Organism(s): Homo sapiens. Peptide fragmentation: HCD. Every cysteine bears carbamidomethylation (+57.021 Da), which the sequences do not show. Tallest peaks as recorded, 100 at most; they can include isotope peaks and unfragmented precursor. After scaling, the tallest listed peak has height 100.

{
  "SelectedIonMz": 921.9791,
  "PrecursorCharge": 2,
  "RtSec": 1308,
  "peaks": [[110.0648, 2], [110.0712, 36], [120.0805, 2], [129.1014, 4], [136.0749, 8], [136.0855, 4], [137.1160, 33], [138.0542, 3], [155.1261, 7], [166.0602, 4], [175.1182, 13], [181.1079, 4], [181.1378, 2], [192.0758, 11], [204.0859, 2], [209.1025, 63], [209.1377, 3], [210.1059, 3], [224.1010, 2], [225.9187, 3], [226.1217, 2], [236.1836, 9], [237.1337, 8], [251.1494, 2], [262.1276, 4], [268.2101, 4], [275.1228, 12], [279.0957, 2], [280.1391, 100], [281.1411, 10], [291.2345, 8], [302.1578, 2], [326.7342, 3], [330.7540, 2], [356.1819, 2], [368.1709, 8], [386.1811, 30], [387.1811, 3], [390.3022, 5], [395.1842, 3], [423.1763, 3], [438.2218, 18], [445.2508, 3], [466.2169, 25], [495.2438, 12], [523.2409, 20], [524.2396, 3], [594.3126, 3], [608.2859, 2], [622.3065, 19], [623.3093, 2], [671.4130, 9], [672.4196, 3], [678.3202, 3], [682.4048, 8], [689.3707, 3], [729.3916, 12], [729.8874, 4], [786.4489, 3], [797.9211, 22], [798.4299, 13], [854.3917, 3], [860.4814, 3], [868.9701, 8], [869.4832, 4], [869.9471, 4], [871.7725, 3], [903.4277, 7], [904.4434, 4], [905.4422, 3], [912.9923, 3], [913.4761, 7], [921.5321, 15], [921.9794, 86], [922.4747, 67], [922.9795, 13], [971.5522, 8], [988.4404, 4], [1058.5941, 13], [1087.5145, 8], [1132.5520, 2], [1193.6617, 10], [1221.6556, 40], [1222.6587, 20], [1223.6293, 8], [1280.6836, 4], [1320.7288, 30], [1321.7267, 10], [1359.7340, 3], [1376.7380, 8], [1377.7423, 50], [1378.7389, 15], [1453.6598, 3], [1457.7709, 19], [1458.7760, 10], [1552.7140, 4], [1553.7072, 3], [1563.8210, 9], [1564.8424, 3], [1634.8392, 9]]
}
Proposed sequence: TFHHVYSGKDLIAQAR, 90%
Chemical formula: C83H127N25O23; Calculated mass: 1841.9537 Da; Mass error: -5.4 ppm; Cleavages seen: 10 of 15
Peaks accounted for:
110.0712  immonium H
120.0805  immonium F
136.0749  immonium Y
175.1182  y1
368.1709  b3-H2O
386.1811  b3
387.1811  b3 13C
445.2508  y4
495.2438  a4
523.2409  b4
524.2396  b4 13C
594.3126  a5
622.3065  b5
623.3093  b5 13C
671.4130  y6
672.4196  y6 13C
729.3916  y13^2
729.8874  y13^2 13C
786.4489  y7
797.9211  y14^2
798.4299  y14^2 13C
854.3917  b7-H2O
912.9923  p-H2O^2
913.4761  p-NH3^2
921.9794  p^2
922.4747  p^2 13C
922.9795  p^2 13C2
971.5522  y9
1058.5941  y10
1221.6556  y11
1222.6587  y11 13C
1320.7288  y12
1321.7267  y12 13C
1457.7709  y13
1458.7760  y13 13C